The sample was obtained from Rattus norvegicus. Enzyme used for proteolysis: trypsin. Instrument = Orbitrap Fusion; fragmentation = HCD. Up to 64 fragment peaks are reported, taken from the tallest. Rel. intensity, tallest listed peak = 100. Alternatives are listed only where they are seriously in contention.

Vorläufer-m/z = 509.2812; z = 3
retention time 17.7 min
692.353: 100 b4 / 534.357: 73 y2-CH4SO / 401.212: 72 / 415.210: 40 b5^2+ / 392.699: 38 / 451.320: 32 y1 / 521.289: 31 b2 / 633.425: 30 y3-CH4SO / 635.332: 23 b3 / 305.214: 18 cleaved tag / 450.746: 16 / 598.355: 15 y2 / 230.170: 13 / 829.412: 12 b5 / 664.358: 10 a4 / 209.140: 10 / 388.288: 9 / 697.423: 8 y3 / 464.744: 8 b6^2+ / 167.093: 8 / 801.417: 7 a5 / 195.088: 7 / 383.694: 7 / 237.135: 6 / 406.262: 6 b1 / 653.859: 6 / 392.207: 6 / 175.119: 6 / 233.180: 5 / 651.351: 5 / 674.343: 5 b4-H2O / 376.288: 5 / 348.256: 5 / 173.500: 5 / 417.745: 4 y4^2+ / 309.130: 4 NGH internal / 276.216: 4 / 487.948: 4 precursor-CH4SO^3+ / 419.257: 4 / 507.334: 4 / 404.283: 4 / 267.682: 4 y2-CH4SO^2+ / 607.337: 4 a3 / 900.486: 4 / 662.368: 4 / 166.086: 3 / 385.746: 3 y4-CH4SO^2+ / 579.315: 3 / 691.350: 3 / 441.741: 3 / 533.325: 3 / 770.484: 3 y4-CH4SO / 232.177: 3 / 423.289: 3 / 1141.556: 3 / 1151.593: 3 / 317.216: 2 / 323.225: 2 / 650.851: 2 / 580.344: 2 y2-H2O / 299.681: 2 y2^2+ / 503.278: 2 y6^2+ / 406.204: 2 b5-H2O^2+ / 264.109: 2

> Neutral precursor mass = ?
From (m/z − 1.00728) × 3 we get 1524.822 Da.

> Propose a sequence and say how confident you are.
(+304.21)-TDNGHVM(+15.99)K(+304.21)
ID confidence: secure, 99%

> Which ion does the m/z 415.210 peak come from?
Ion b5^2+ is the peak at m/z 415.210: the first 5 residues (TDNGH), charge 2+.

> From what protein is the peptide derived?
Inactive dipeptidyl peptidase 10 (Dpp10, Q6Q629), residues 98 to 105 (shared; other genes: 1).

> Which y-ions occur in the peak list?
y1, y2, y3, y4 and y6.